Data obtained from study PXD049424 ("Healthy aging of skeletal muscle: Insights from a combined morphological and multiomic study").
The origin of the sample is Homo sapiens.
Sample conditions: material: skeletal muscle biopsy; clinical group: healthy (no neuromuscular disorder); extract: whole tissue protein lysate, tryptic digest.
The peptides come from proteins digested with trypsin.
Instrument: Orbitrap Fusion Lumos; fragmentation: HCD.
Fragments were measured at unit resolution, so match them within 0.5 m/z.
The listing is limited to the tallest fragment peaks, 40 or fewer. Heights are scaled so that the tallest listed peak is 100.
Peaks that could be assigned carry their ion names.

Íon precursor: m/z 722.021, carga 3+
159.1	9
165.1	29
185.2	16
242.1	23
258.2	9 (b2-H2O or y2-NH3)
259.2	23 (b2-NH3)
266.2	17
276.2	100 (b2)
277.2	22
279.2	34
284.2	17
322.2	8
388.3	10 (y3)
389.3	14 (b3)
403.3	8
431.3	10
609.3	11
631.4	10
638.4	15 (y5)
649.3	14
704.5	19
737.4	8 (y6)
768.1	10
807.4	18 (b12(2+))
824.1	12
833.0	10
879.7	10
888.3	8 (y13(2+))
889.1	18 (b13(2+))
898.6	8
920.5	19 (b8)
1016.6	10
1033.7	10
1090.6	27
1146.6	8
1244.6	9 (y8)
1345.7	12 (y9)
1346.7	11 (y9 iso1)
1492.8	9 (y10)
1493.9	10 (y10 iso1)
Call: FQIPSVFTVC(+305.07)VSYLQK - 90%
PTMs: glutathionylation on C10 | Chemical formula: C98H150N22O29S2 | Calculated monoisotopic mass: 2163.0380 Da | Explained intensity: 45% | Bonds covered: 9 of 15 | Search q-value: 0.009 | Protein match: Kelch-like protein 41 (KLHL41, O60662) | Location: 113-128 | Neutral mass: 2163.041 Da | Residues whose order the peaks leave open: F1-Q2, P4-V6, V9-C10, L14-K16